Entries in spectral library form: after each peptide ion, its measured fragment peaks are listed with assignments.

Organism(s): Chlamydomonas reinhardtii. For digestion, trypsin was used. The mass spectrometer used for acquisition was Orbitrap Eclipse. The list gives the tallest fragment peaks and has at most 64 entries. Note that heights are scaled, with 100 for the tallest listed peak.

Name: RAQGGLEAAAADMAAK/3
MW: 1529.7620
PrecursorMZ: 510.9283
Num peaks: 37
153.001 8
181.038 9
181.516 100
182.761 10
198.402 9
208.715 10
218.150 12 y(2)
229.341 14
234.003 10
234.828 11
234.979 12
271.914 11
303.001 11
318.096 12
318.112 15 int. ADM
324.851 13
356.690 14 b(7)^2
392.209 56 b(8)^2
420.228 13 y(4)
470.247 44 b(5)
479.928 13
488.690 11
504.924 14 p-H2O^3
535.255 28 y(5)
583.331 59 b(6)
606.292 45 y(6)
654.375 17
677.329 96 y(7)
712.374 72 b(7)
748.365 49 y(8)
783.411 34 b(8)
789.089 13
819.402 37 y(9)
888.919 14
1469.248 13
1714.373 12
1748.936 15
Match probability: 0.99

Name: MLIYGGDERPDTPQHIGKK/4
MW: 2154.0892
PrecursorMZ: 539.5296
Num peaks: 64
172.115 18
181.515 36
181.520 8
189.815 4
197.303 4
199.180 13 int. LI-CO
217.131 7
217.137 92 a(2)
227.175 6 int. LI
245.132 56 b(2)
249.159 35 int. IY-CO
277.155 10 int. IY
332.229 8 y(3)
358.216 12 b(3)
445.313 9 y(4)
454.769 15 y(8)^2
463.219 7
468.229 8
469.257 11 y(12)^3
478.499 6 y(17)^4
492.243 11
523.766 6
524.263 11
528.019 8
528.265 14
528.518 8
545.304 4
545.613 26 y(15)^3
566.775 4 b(10)^2
578.318 4
582.373 7 y(5)
593.963 6
594.294 9
595.762 5
599.968 58 y(16)^3
621.820 5
637.662 39 y(17)^3
638.810 11
675.358 11 y(18)^3
677.295 6
683.367 8
703.381 15 y(12)^2
727.302 7
737.862 6
744.865 8
760.896 5 y(13)^2
771.326 4
789.406 17 y(14)^2
807.485 5 y(7)
817.916 100 y(15)^2
828.348 6
840.567 4
848.437 4
890.363 10
898.539 4
899.447 57 y(16)^2
908.526 6 y(8)
936.700 5
957.297 4
1050.734 5
1109.681 4
1280.646 4
1313.333 4
1876.257 4
Match probability: 0.99

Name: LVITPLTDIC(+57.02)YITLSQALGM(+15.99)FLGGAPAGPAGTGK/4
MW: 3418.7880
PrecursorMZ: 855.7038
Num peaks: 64
169.097 3 int. AP
181.517 6
185.165 16 a(2)
204.134 3 y(2)
205.064 3 int. GM(+15.99)
213.160 24 b(2)
215.139 9 int. IT
287.135 4 int. SQA
305.182 3 y(3)
326.244 10 b(3)
352.132 5 int. GM(+15.99)F
362.204 5 y(4)
378.206 47 y(9)^2
427.219 3 int. PLTD
427.292 21 b(4)
530.293 10 y(6)
540.303 3 int. PLTDI
587.315 21 y(7)
658.352 9 y(8)
703.351 4
737.393 4 y(9)-H2O
738.476 4 b(7)
743.405 4
743.905 6
752.410 4
752.911 5
753.412 6
755.404 100 y(9)
759.391 3 y(17)^2
795.411 4
799.945 4
800.447 11
826.441 6 y(10)
828.112 4
852.968 3
866.127 4
883.462 12 y(11)
902.958 4
903.458 5
940.484 47 y(12)
952.014 5
952.517 12
966.586 5 b(9)
967.590 5 b(9) 13C
976.479 5
977.483 5
1009.558 4
1038.070 4
1053.566 8 y(13)
1059.517 4
1060.520 4
1077.528 5
1078.533 6
1111.088 5
1126.616 5 b(10)
1127.620 6 b(10) 13C
1190.613 4
1200.636 4 y(14)
1201.639 4 y(14) 13C
1289.680 8 b(11)
1290.682 9 b(11) 13C
1402.764 5 b(12)
1403.767 7 b(12) 13C
1487.807 3
Match probability: 0.99

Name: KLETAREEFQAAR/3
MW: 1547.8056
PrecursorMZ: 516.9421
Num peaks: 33
158.092 1 y(1)-NH3
175.119 5 y(1)
181.514 3
197.165 5
224.176 2 b(2)-H2O
225.160 2 b(2)-NH3
242.186 2 b(2)
317.193 2 y(3)
371.229 1 b(3)
445.252 2 y(4)
475.898 2
476.232 2
479.254 1 b(8)^2
505.263 2
510.940 3 p-H2O^3
511.268 46 p-NH3^3
539.275 3 y(9)^2
580.794 1 y(10)-H2O^2
589.799 18 y(10)^2
589.828 1
592.320 4 y(5)
605.816 4
616.817 1 b(10)^2
645.315 7 y(11)-H2O^2
654.320 74 y(11)^2
687.855 1 b(12)^2
701.857 2 y(12)-H2O^2
702.356 2 y(12)-NH3^2
708.318 2
710.862 100 y(12)^2
715.854 7
721.362 2 y(6)
850.405 2 y(7)
Match probability: 0.99